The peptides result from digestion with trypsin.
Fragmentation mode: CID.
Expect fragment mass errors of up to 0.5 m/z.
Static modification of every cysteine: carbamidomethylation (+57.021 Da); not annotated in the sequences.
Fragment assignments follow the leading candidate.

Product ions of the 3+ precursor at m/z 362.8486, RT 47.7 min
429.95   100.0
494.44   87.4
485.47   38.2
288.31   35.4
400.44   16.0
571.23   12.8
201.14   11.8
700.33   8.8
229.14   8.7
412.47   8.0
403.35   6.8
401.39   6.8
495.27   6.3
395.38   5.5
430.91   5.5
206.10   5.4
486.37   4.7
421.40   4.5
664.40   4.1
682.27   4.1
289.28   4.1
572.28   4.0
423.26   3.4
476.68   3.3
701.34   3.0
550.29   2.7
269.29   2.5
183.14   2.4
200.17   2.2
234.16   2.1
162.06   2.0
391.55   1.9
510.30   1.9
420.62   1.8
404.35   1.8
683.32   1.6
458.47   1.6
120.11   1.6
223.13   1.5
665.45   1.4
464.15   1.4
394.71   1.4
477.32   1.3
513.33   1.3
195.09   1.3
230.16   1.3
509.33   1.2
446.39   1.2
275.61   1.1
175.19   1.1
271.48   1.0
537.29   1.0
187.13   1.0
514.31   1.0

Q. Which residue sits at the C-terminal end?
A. R, arginine.

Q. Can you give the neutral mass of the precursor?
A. Take the m/z, subtract 1.00728, multiply what remains by 3, and you get 1085.524 Da.

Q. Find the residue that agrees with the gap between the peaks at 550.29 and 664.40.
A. The step is 114.11; asparagine (N) has residue mass 114.04 and matches it.

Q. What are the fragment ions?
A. 201.14 a2, 229.14 b2, 269.29 b5^2, 288.31 y2, 400.44 b7^2, 403.35 y3, 404.35 y3 iso1, 423.26 b4, 429.95 y7^2, 485.47 y8-18^2, 494.44 y8^2, 550.29 y4, 664.40 y5, 665.45 y5 iso1

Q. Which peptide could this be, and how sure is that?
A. {"VEGHNFDIR": 0.99}

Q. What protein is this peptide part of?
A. Protein translocase subunit SecA (secA, Q8F4S9, Leptospira interrogans), residues 651 to 659 (shared; other genes: 1).

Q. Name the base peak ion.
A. m/z 429.95 is identified as y7^2, representing the last 7 residues (GHNFDIR), charge 2+.

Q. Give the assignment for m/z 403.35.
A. Ion: y3. m/z: 403.35. Corresponds to the last 3 residues (DIR), charge 1+.

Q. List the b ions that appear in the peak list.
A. b2, b4, b5 and b7.